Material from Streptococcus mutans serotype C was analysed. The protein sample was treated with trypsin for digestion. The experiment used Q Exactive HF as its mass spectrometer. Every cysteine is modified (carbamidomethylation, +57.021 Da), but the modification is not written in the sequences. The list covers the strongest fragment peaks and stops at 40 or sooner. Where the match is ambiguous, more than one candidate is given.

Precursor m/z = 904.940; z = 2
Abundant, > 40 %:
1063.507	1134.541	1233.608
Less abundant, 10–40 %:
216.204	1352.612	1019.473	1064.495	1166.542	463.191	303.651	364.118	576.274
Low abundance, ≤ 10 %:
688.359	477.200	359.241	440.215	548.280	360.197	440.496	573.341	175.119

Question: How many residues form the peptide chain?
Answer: 16 amino acid residues.

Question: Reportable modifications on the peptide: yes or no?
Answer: Yes - oxidation on M4.

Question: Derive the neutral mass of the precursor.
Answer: By the relation M = (m/z − 1.00728) × 2, M is 1807.865 Da.

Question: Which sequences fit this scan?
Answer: VSEM(ox)IVAPYDDVDALR
Estimated probability: 0.99

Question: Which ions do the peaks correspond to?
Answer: y1 = 175.119 | y3 = 359.241 | M(ox)IV internal = 360.197 | SEM(ox) internal = 364.118 | b4 = 463.191 | SEM(ox)I internal = 477.200 | a5 = 548.280 | y5 = 573.341 | b5 = 576.274 | y6 = 688.359 | y9 = 1063.507 | y10 = 1134.541 | y11 = 1233.608

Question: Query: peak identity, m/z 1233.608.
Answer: That peak, m/z 1233.608, is y11: the last 11 residues (VAPYDDVDALR), charge 1+.

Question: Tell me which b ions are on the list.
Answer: b4 and b5.